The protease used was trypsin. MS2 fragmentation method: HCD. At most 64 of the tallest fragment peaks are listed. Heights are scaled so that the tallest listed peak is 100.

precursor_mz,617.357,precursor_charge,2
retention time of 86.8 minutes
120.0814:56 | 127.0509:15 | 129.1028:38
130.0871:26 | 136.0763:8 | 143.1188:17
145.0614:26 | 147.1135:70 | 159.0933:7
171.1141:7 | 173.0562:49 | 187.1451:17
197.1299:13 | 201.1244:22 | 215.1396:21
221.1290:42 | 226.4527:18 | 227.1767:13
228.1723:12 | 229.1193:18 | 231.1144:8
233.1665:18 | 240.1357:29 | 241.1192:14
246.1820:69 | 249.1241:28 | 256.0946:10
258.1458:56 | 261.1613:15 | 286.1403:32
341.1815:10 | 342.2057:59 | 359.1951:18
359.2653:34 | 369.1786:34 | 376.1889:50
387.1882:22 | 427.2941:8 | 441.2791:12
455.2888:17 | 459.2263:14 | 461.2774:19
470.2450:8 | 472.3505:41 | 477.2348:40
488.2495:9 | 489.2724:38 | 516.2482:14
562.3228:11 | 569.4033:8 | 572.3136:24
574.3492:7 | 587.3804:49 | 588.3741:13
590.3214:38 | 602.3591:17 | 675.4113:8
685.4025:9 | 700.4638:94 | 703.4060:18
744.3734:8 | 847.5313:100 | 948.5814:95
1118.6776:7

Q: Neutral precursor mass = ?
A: It is 1232.699 Da, since (m/z − 1.00728) × 2 gives that value.

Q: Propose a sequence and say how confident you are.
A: N(deam)GLTFLDLIVK
Confidence: high, 99%

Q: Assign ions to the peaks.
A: 120.0814 (immonium F), 129.1028 (y1-H2O), 130.0871 (y1-NH3), 143.1188 (internal-GL-CO), 145.0614 (a2), 147.1135 (y1), 171.1141 (internal-GL), 173.0562 (b2), 187.1451 (internal-LT-CO), 197.1299 (internal-LT-H2O), 201.1244 (internal-LD-CO), 215.1396 (internal-LT), 221.1290 (internal-TF-CO), 227.1767 (internal-LI), 228.1723 (y2-H2O), 229.1193 (internal-LD), 231.1144 (internal-TF-H2O), 233.1665 (internal-FL-CO), 246.1820 (y2), 249.1241 (internal-TF), 258.1458 (a3), 261.1613 (internal-FL), 286.1403 (b3), 342.2057 (internal-LDL), 359.1951 (a4), 359.2653 (y3), 369.1786 (b4-H2O), 376.1889 (internal-FLD), 387.1882 (b4), 455.2888 (internal-LDLI), 472.3505 (y4), 477.2348 (internal-TFLD), 489.2724 (internal-FLDL), 516.2482 (b5-H2O), 587.3804 (y5), 700.4638 (y6), 847.5313 (y7), 948.5814 (y8), 1118.6776 (y10)

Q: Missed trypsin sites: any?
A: None present.